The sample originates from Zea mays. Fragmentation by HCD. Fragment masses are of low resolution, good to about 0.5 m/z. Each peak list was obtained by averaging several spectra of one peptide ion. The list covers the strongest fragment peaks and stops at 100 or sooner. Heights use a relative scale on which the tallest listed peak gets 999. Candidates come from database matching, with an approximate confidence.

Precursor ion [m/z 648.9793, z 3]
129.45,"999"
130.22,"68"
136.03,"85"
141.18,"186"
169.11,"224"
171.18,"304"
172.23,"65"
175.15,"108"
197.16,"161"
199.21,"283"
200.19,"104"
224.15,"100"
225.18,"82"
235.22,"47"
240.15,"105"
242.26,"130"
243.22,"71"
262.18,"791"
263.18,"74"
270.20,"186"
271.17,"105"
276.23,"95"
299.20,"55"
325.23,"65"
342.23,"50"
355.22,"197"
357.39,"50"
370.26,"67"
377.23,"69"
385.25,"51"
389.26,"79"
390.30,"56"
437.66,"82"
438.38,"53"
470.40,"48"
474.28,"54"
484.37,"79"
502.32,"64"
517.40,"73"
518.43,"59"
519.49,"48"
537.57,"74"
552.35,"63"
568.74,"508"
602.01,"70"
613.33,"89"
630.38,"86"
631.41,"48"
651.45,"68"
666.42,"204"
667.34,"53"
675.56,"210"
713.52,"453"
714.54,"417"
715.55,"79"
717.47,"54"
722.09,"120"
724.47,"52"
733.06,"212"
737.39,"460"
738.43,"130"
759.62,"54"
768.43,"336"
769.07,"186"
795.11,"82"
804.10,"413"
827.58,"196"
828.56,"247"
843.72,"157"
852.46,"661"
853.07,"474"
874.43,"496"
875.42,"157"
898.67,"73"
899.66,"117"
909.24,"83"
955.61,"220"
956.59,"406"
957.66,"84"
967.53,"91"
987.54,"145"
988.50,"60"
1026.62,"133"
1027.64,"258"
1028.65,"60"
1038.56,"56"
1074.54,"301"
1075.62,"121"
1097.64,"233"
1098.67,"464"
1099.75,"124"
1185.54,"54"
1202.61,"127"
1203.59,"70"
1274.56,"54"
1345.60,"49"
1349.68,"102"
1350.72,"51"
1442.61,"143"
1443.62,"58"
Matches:
* KLPAADFQSLHAC(cam)EDSR: 99%
Mods: carbamidomethylation on C13; Monoisotopic mass: 1943.9160 Da; Backbone bonds with an ion: 14 of 16; Order not fixed by the main ion series: A12-E14
Assignments:
ion	m/z
y2	262.18
y15^2+	852.46
y15^3+	568.74
y7	874.43
y6	737.39
y14^2+	804.10
y13^2+	768.43
y9	1074.54
y12^2+	733.06
y11^2+	675.56
y5 or y11-H2O^2+	666.42
y7 isotope	875.42
y8	987.54
b2	242.26
y6 isotope	738.43
y10	1202.61
y9 isotope	1075.62
y1	175.15
y11	1349.68
b2-H2O	224.15
y16^2+	909.24
y14-H2O^2+	795.11
y7^2+	437.66
y10^2+	602.01
y10 isotope	1203.59
y3	377.23
y8 isotope	988.50
y10-NH3	1185.54
y11 isotope	1350.72